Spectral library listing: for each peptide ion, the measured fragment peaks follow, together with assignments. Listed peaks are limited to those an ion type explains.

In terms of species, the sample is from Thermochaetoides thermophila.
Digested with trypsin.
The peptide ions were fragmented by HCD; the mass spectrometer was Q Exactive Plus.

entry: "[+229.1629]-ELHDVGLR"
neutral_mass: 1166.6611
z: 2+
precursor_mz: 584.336
mz_values: [110.071, 158.092, 175.118, 230.169, 331.217, 359.212, 362.694, 412.227, 427.267, 440.739, 444.292, 472.295, 559.318, 575.332, 575.825, 609.355, 696.376, 724.381, 809.462, 823.447, 880.472, 993.550]
intensity_values: [23, 5, 30, 34, 6, 24, 18, 5, 5, 27, 100, 16, 7, 9, 12, 10, 13, 97, 19, 8, 16, 9]
ann: ["imm(H)", "y1-NH3", "y1", "tag ion", "a1", "b1", "b4 2+", "b5 2+", "y4-NH3", "b6 2+", "y4", "b2", "y5", "precursor-H2O 2+", "precursor-NH3 2+", "b3", "y6", "b4", "y7", "b5", "b6", "b7"]
Assignment confidence: 99%

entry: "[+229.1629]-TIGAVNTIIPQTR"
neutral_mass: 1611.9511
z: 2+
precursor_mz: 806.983
mz_values: [175.118, 226.117, 230.169, 303.222, 331.217, 416.306, 444.300, 484.251, 501.276, 501.322, 544.363, 572.359, 614.360, 671.426, 727.444, 785.470, 797.975, 798.471, 828.489, 868.504, 886.516, 942.536, 981.588, 999.601, 1041.604, 1112.683, 1169.659, 1282.745]
intensity_values: [42, 20, 100, 21, 73, 16, 36, 51, 75, 28, 15, 40, 19, 49, 14, 50, 26, 63, 16, 17, 52, 54, 19, 58, 32, 63, 79, 51]
ann: ["y1", "internal PQ", "tag ion", "a1", "b1", "a2", "b2", "y4-NH3", "y4", "b3", "a4", "b4", "y5", "b5", "y6", "b6", "precursor-H2O 2+", "precursor-NH3 2+", "y7", "b7-H2O", "b7", "y8", "b8-H2O", "b8", "y9", "b9", "y11", "y12"]
Assignment confidence: 99%

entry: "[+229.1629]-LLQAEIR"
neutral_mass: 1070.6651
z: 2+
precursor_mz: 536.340
mz_values: [158.092, 175.118, 230.169, 271.176, 288.202, 315.258, 343.253, 456.336, 584.396, 616.337, 655.433, 729.425, 756.480, 784.475, 897.565]
intensity_values: [9, 57, 75, 14, 80, 9, 20, 16, 24, 8, 28, 26, 18, 100, 8]
ann: ["y1-NH3", "y1", "tag ion", "y2-NH3", "y2", "a1", "b1", "b2", "b3", "y5", "b4", "y6", "a5", "b5", "b6"]
Assignment confidence: 99%

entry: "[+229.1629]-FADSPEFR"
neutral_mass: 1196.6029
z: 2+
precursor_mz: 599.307
mz_values: [120.080, 158.092, 175.119, 227.102, 230.170, 305.160, 322.186, 349.243, 377.238, 448.275, 531.255, 548.281, 563.301, 635.314, 650.333, 750.342, 821.372, 848.434, 876.428]
intensity_values: [42, 10, 41, 6, 66, 12, 70, 8, 14, 10, 8, 8, 88, 100, 40, 6, 15, 19, 63]
ann: ["imm(F)", "y1-NH3", "y1", "internal PE", "tag ion", "y2-NH3", "y2", "a1", "b1", "b2", "y4-NH3", "y4", "b3", "y5", "b4", "y6", "y7", "a6", "b6"]
Assignment confidence: 99%

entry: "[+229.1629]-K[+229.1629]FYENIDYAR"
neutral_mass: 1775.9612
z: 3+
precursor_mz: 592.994
mz_values: [136.075, 158.092, 175.118, 230.169, 294.216, 409.218, 449.284, 513.804, 570.824, 587.316, 684.880, 751.372, 766.408, 801.921, 802.430, 862.412, 880.415, 1043.481, 1190.550]
intensity_values: [13, 8, 41, 38, 7, 49, 6, 11, 18, 9, 100, 9, 9, 6, 7, 42, 11, 7, 11]
ann: ["imm(Y)", "y1-NH3", "y1", "tag ion", "b1 2+", "y3", "b3 2+", "b4 2+", "b5 2+", "precursor-NH3 3+", "b7 2+", "y6", "b8 2+", "b9 2+", "b9 2+ isotope", "y7-H2O", "y7", "y8", "y9"]
Assignment confidence: 99%